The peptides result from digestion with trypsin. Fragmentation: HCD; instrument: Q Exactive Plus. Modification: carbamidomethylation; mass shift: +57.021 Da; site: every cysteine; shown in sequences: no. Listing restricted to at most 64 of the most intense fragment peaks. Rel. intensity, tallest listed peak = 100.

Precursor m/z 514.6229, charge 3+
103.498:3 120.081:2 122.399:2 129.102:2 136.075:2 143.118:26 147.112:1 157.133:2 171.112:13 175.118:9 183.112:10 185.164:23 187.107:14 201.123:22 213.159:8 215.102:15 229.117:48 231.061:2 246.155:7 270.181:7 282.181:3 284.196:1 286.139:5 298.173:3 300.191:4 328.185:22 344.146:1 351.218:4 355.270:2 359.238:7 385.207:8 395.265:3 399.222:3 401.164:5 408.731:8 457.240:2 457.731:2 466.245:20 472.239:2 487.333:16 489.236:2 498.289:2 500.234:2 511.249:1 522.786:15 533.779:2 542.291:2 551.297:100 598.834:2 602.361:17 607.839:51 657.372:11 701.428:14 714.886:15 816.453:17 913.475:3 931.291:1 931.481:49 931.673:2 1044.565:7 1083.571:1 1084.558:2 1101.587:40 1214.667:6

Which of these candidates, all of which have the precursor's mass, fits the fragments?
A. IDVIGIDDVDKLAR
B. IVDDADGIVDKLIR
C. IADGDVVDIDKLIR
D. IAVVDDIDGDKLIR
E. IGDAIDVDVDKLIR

A.

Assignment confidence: high, 99%
Peak labels: 143.12: int. IG-CO; 171.11: int. IG; 175.12: y1; 185.16: int. VI-CO; 187.11: int. DV-CO; 201.12: a2; 213.16: int. VI; 215.10: int. DV; 229.12: b2; 231.06: int. DD; 246.16: y2; 270.18: int. VIG; 284.20: int. IGI; 286.14: int. GID; 300.19: a3; 328.19: b3; 344.15: int. IDD; 351.22: y6 2+; 359.24: y3; 385.21: int. DVIG; 399.22: int. IGID; 401.16: int. GIDD; 408.73: y7 2+; 457.24: y8-H2O 2+; 457.73: y8-NH3 2+; 466.25: y8 2+; 487.33: y4; 498.29: b5; 522.79: y9 2+; 542.29: y10-H2O 2+; 551.30: y10 2+; 598.83: y11-H2O 2+; 602.36: y5; 607.84: y11 2+; 657.37: y12 2+; 701.43: y6; 714.89: y13 2+; 816.45: y7; 913.48: y8-H2O; 931.48: y8; 1044.57: y9; 1083.57: y10-H2O; 1084.56: y10-NH3; 1101.59: y10; 1214.67: y11